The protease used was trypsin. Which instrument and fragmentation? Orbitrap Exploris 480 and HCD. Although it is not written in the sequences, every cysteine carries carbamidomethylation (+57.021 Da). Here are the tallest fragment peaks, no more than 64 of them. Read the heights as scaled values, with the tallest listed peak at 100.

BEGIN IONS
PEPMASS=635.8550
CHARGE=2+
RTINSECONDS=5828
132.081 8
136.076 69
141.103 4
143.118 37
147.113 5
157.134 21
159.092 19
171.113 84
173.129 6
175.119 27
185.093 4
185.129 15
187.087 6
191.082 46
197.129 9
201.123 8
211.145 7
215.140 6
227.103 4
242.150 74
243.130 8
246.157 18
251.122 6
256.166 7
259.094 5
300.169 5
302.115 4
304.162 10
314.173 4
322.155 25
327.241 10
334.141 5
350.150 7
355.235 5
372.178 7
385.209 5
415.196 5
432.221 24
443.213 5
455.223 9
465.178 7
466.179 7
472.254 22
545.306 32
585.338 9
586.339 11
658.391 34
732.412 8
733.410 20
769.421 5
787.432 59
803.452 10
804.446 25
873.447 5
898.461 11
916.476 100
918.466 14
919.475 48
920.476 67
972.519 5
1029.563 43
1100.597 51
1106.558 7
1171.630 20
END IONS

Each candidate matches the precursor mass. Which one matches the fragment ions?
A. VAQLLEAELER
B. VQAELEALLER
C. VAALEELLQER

C

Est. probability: 0.99
Ions assigned: 175.119 y1 | 304.162 y2 | 432.221 y3 | 545.306 y4 | 658.391 y5 | 787.432 y6 | 916.476 y7 | 1029.563 y8 | 1100.597 y9 | 1171.630 y10 | 171.113 b2 | 242.150 b3 | 355.235 b4 | 415.196 y3-NH3 | 769.421 y6-H2O | 898.461 y7-H2O | 143.118 a2 | 327.241 a4 | 157.134 int(AL-CO) | 185.129 int(AL) | 256.166 int(AAL) | 259.094 int(EE) | 314.173 int(ALE) | 372.178 int(LEE) | 385.209 int(AALE) | 443.213 int(ALEE)
Likely also present: YWDAFLPEAR/2 at m/z 634.31, with 246.157 y2 | 350.150 b2 | 465.178 b3 | 472.254 y4 | 585.338 y5 | 918.466 y8